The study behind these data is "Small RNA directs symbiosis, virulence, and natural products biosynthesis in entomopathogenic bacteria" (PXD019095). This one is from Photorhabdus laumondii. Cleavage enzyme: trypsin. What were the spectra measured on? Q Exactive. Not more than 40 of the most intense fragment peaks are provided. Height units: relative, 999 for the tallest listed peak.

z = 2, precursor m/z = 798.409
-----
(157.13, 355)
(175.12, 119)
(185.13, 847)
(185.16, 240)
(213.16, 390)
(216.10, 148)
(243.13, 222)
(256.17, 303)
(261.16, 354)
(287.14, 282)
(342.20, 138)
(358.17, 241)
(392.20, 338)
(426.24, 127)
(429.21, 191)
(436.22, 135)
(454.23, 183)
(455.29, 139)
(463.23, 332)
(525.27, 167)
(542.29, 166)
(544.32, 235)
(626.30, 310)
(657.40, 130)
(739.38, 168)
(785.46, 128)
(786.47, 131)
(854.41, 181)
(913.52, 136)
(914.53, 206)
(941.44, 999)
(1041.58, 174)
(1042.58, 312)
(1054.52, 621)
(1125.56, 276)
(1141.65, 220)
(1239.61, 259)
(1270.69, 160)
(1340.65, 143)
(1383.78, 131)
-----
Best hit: IAATNAISDIYAMGGK (99%)
PTMs: none
Molecular formula: C69H114N18O23S
Calculated monoisotopic mass: 1594.8025 Da
Matched intensity: 65%
Backbone bonds with an ion: 12 of 15
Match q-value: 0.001
What each peak is:
ion	m/z
a2+	157.13
b2+	185.13
int TN	216.10
b3+	256.17
y3+	261.16
int ATN	287.14
int AATN	358.17
y4+	392.20
b5-NH3+	454.23
y5+	463.23
b6-NH3+	525.27
b6+	542.29
y6+	626.30
y7+	739.38
y8+	854.41
y9+	941.44
y10+	1054.52
y11+	1125.56
y12+	1239.61
y13+	1340.65